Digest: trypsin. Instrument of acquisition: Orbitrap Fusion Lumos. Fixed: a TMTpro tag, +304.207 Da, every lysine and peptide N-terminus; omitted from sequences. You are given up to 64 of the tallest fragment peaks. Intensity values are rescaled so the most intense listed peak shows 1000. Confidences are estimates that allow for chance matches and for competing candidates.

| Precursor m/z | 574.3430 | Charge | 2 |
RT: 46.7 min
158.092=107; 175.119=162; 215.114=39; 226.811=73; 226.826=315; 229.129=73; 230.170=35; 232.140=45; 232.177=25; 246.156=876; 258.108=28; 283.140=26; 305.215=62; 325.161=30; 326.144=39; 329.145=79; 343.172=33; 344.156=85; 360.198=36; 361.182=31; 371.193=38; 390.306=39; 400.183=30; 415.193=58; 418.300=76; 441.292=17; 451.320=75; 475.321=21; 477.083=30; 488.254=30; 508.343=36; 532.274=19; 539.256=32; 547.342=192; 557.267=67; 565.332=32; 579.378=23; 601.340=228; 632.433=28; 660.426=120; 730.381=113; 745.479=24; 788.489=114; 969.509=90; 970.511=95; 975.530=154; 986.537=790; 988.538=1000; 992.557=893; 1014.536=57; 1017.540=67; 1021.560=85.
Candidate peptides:
#1 IELQQGR 0.99
Precursor mass error: +2.9 ppm; Explained intensity: 22%; Cleavages seen: 6 of 6; Order taken from the database: none
Matched peaks: 158.092 [y(1)-NH3], 175.119 [y(1)], 215.114 [y(2)-NH3], 232.140 [y(2)], 305.215 [intact tag], 343.172 [y(3)-NH3], 360.198 [y(3)], 371.193 [int(ELQ)], 390.306 [a(1)], 418.300 [b(1)], 488.254 [y(4)], 547.342 [b(2)], 565.332 [precursor-H2O++], 601.340 [y(5)], 632.433 [a(3)], 660.426 [b(3)], 730.381 [y(6)], 788.489 [b(4)]